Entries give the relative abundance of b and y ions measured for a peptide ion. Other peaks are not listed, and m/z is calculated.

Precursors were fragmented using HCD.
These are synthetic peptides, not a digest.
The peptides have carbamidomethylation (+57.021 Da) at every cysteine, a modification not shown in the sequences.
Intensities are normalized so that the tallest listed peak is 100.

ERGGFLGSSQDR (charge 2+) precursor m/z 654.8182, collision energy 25
590.297  100 "y11^2";
175.119  51 "y1";
1134.517  49 "b11";
1023.485  25 "y10";
649.290  19 "y6";
286.151  12 "b2";
660.346  6 "b6";
966.464  4 "y9";
1019.490  3 "b10";
505.237  3 "y4";
400.194  2 "b4";
717.368  2 "b7";
891.432  2 "b9";
804.400  2 "b8"

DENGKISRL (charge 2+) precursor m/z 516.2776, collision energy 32
488.319  100 "y4";
673.436  71 "y6";
375.235  60 "y3";
394.243  58 "y7^2";
787.478  58 "y7";
245.077  46 "b2";
616.414  24 "y5";
458.764  21 "y8^2";
337.221  16 "y6^2";
450.730  15 "b8^2";
416.141  8 "b4";
359.120  6 "b3";
288.203  5 "y2";
308.711  4 "y5^2";
132.102  3 "y1"

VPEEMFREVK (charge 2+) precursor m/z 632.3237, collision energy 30
582.790  100 "y9^2";
1067.519  15 "y8";
938.476  10 "y7";
1018.466  9 "b8";
147.113  7 "y1";
509.737  6 "b8^2";
246.181  6 "y2";
1164.572  6 "y9";
678.393  5 "y5";
809.434  5 "y6";
1117.535  4 "b9";
534.263  4 "y8^2";
197.128  4 "b2";
559.271  3 "b9^2";
326.171  2 "b3";
455.214  2 "b4";
469.742  1 "y7^2";
531.325  1 "y4";
586.254  1 "b5"

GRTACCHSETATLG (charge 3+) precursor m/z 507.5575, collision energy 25
666.775  100 "b12^2";
616.251  57 "b11^2";
580.732  26 "b10^2";
189.123  24 "y2";
530.208  12 "b9^2";
465.687  3 "b8^2";
843.335  3 "b7";
723.317  2 "b13^2";
290.171  1 "y3";
930.367  1 "b8";
546.245  1 "b5"

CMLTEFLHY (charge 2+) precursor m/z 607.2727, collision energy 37
319.140  100 "y2";
292.078  41 "b2";
809.383  16 "y6";
432.224  14 "y3";
405.162  13 "b3";
922.467  12 "y7";
579.293  9 "y4";
708.335  6 "y5";
527.257  4 "y8^2";
182.081  2 "y1";
1053.507  2 "y8";
506.210  1 "b4";
635.253  1 "b5"

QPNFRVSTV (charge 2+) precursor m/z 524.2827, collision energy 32
822.447  100 "y7";
465.743  99 "b8^2";
219.134  61 "y2";
118.086  45 "y1";
561.336  40 "y5";
708.404  30 "y6";
919.500  16 "y8";
460.253  13 "y8^2";
415.219  8 "b7^2";
306.166  4 "y3"

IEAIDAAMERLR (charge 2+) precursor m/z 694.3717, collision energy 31
423.734  100 "y7^2";
573.308  52 "y10^2";
175.119  29 "y1";
314.171  26 "b3";
243.134  26 "b2";
637.830  12 "y11^2";
444.304  11 "y3";
961.488  8 "y8";
846.461  8 "y7";
481.248  6 "y8^2";
288.203  5 "y2";
537.790  4 "y9^2";
542.282  4 "b5";
775.424  4 "y6";
1213.625  3 "b11";
1145.609  3 "y10";
1074.572  3 "y9";
704.387  3 "y5";
1100.541  3 "b10";
388.216  1 "y6^2";
1274.652  1 "y11";
613.319  1 "b6"

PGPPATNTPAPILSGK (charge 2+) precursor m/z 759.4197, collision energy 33
682.383  100 "y14^2";
782.477  26 "y8";
291.166  26 "y3";
155.081  26 "b2";
614.387  21 "y6";
1266.705  21 "y13";
404.250  17 "y4";
204.134  14 "y2";
904.452  9 "b10";
252.134  9 "b3";
883.525  8 "y9";
420.224  8 "b5";
1098.615  7 "y11";
997.568  7 "y10";
349.187  7 "b4";
633.856  7 "y13^2";
147.113  7 "y1";
1169.652  5 "y12";
710.893  5 "y15^2";
736.362  4 "b8";
1114.589  4 "b12";
521.272  4 "b6";
635.315  3 "b7";
1227.673  2 "b13";
1420.779  2 "y15";
685.424  1 "y7";
517.334  1 "y5";
1363.758  1 "y14";
1001.505  1 "b11";
1314.705  1 "b14"

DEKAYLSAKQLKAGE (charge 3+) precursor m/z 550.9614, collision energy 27
639.856  100 "y12^2";
703.904  74 "y13^2";
645.357  33 "y6";
604.338  27 "y11^2";
517.298  22 "y5";
148.060  19 "y1";
245.077  18 "b2";
387.229  16 "y7^2";
466.264  13 "y9^2";
404.214  12 "y4";
522.806  11 "y10^2";
205.082  10 "y2";
607.272  10 "b5";
773.452  10 "y7";
422.748  10 "y8^2";
878.425  9 "b8";
931.521  8 "y9";
567.793  8 "b10^2";
444.209  8 "b4";
688.383  8 "b12^2";
323.182  8 "y6^2";
276.119  8 "y3";
723.901  7 "b13^2";
720.356  7 "b6";
807.388  6 "b7";
752.412  5 "b14^2";
624.335  5 "b11^2";
1006.520  5 "b9";
373.172  3 "b3";
503.764  3 "b9^2";
768.425  3 "y14^2"